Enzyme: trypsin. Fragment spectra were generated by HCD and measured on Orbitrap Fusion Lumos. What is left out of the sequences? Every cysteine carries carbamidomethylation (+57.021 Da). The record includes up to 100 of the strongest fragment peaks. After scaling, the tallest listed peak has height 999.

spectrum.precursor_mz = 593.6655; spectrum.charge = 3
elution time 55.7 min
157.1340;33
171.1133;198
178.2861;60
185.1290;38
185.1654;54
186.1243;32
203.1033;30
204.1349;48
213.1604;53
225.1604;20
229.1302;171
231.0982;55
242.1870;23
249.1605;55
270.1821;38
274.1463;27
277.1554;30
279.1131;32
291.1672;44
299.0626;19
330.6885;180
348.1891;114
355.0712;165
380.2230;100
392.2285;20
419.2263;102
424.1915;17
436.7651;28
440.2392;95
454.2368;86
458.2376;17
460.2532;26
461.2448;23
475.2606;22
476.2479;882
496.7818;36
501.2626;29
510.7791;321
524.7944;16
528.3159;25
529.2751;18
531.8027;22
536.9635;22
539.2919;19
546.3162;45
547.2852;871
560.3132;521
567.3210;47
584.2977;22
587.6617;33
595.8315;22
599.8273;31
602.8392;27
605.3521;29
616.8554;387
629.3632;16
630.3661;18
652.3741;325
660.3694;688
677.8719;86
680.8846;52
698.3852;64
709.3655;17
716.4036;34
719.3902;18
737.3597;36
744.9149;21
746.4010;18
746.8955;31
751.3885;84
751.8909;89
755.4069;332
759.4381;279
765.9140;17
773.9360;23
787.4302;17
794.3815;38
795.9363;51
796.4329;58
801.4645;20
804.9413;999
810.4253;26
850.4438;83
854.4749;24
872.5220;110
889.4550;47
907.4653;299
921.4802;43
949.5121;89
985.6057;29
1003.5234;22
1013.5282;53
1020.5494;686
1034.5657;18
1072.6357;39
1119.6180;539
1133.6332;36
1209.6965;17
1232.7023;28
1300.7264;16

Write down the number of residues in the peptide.
Its length is 19 residues.

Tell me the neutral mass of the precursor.
The neutral mass is 1777.975 Da, from (m/z − 1.00728) × 3.

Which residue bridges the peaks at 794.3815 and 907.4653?
A difference of 113.0838 is observed; it matches leucine or isoleucine (L/I), residue mass 113.0841.

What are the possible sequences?
AVVNGEHSLLVLAGAGSGK (very strong)

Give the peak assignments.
{"157.1340": "int(LA-28)", "171.1133": "b2", "185.1290": "int(LA)", "185.1654": "int(LV-28)", "186.1243": "y2-18", "204.1349": "y2", "213.1604": "int(LV)", "242.1870": "a3", "270.1821": "b3", "274.1463": "y7^2", "291.1672": "y3", "330.6885": "y8^2", "348.1891": "y4", "380.2230": "y9^2", "419.2263": "y5", "436.7651": "y10^2", "454.2368": "b9^2", "458.2376": "y6-18", "476.2479": "y6", "510.7791": "b10^2", "529.2751": "y7-18", "536.9635": "y17^3", "547.2852": "y7", "560.3132": "b11^2", "587.6617": "prec-18^3", "605.3521": "y13^2", "616.8554": "b12^2", "652.3741": "b13^2", "660.3694": "y8", "680.8846": "b14^2", "698.3852": "y15^2", "716.4036": "b15^2", "744.9149": "b16^2", "746.4010": "y16-18^2", "746.8955": "y16-17^2", "755.4069": "y16^2", "759.4381": "y9", "794.3815": "b8", "795.9363": "y17-18^2", "796.4329": "y17-17^2", "804.9413": "y17^2", "854.4749": "y18^2", "872.5220": "y10", "889.4550": "b9-18", "907.4653": "b9", "985.6057": "y11", "1003.5234": "b10-17", "1020.5494": "b10", "1072.6357": "y12", "1119.6180": "b11", "1209.6965": "y13", "1232.7023": "b12"}